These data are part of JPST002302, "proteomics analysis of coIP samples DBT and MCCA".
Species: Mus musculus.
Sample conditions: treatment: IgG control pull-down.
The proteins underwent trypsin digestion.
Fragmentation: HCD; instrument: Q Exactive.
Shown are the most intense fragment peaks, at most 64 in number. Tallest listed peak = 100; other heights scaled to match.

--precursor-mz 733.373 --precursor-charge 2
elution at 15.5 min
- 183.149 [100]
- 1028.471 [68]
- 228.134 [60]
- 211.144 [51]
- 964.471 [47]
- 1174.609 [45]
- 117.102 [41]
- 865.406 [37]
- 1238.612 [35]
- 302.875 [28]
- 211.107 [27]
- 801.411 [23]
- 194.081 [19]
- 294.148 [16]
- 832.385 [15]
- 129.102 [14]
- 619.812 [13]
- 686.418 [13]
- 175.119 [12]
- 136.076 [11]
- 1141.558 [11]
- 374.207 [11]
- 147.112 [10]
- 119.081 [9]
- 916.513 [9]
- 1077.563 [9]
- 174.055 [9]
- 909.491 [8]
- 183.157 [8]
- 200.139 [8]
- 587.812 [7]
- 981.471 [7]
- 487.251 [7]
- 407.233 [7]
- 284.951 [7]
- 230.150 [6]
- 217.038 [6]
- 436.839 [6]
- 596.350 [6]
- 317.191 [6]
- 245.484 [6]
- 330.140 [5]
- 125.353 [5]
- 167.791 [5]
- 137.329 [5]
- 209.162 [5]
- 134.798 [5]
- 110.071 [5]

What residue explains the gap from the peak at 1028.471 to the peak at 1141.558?
The peaks are 113.087 apart, matching leucine or isoleucine (L/I) with residue mass 113.084.

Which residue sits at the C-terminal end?
That is lysine (K).

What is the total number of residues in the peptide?
13 residues.

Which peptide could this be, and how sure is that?
VQPIYGGTNEIM(ox)K (prob. 99%)

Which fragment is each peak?
129.102 [y1-H2O], 136.076 [Y immonium], 147.112 [y1], 200.139 [a2], 211.107 [b2-NH3], 228.134 [b2], 230.150 [y2-CH4SO], 294.148 [y2], 330.140 [internal GGTN], 374.207 [internal PIY], 407.233 [y3], 587.812 [y11-CH4SO++], 619.812 [y11++], 801.411 [y8-CH4SO], 865.406 [y8], 964.471 [y9-CH4SO], 1028.471 [y9], 1077.563 [y10-CH4SO], 1141.558 [y10], 1174.609 [y11-CH4SO], 1238.612 [y11]

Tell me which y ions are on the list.
y1, y2, y3, y8, y9, y10 and y11.

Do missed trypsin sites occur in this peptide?
None present.

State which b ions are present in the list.
b2.